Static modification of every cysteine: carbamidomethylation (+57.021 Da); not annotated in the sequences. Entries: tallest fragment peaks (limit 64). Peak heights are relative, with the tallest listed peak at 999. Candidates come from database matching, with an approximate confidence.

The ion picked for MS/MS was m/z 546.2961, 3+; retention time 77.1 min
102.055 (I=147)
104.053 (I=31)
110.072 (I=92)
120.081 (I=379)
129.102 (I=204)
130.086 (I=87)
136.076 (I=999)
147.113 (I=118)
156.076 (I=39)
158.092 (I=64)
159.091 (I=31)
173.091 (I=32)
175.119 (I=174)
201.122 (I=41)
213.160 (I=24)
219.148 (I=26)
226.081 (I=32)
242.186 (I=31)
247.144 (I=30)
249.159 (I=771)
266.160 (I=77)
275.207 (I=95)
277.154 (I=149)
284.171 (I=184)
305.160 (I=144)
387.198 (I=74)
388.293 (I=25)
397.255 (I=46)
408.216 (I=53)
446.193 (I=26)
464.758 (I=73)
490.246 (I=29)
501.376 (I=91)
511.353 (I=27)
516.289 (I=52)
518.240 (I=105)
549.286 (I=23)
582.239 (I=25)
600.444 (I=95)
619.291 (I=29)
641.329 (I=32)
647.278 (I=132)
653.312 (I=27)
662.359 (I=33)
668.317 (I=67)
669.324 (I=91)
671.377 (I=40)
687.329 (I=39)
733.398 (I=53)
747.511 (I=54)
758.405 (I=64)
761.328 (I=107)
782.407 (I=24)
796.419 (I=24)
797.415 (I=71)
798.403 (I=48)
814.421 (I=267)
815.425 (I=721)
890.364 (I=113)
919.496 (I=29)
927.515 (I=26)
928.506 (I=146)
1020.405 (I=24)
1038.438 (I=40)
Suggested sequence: RTEMENEFVLIKK - 99%
Molecular formula: C72H121N19O22S
Calculated monoisotopic mass: 1635.8654 Da
Precursor error: +0.6 ppm
Intensity explained: 27%
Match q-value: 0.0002
Organism: Mus musculus
Order taken from the database: R1-E3
Peak annotations: 120.081 is imm. F; 129.102 is y1-H2O; 102.055 is imm. E; 647.278 is b5; 147.113 is y1; 890.364 is b7; 761.328 is b6; 518.240 is b4; 600.444 is y5; 275.207 is y2; 501.376 is y4; 130.086 is y1-NH3; 387.198 is b3; 747.511 is y6; 104.053 is imm. M; 490.246 is a4; 388.293 is y3; 1020.405 is b8-NH3

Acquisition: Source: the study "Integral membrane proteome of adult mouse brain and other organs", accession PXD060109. The sample analysed here came from Mus musculus. Recorded for this sample: genotype: wild type; material: intestine; extract: integral membrane fraction (carbonate-extracted); time: adult. The peptides come from proteins digested with trypsin.